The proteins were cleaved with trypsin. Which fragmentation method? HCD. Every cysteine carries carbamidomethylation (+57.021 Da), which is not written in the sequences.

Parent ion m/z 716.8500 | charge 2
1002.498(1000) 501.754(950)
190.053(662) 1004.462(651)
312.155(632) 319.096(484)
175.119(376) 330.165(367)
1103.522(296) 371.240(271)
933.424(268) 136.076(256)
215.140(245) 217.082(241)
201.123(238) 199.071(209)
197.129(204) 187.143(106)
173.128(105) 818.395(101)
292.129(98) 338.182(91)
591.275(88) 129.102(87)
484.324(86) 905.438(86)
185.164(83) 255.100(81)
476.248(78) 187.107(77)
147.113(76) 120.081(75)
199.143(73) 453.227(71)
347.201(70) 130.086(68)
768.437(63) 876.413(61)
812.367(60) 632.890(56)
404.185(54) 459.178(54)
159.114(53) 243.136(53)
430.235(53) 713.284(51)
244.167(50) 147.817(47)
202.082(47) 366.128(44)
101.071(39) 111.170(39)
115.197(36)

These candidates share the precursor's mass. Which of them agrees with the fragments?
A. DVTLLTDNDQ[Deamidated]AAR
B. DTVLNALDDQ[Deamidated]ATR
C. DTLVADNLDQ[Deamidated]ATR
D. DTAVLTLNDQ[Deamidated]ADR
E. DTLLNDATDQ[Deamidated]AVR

C (DTLVADNLDQ[Deamidated]ATR). Matching b and y ions: 2 for A, 6 for B, 10 for C, 3 for D and 5 for E.

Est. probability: 0.98
Annotation:
175.119: y1
199.071: b2-18
217.082: b2
312.155: b3-18
330.165: b3
347.201: y3
476.248: y4
591.275: y5
818.395: y7
933.424: y8
1004.462: y9
1103.522: y10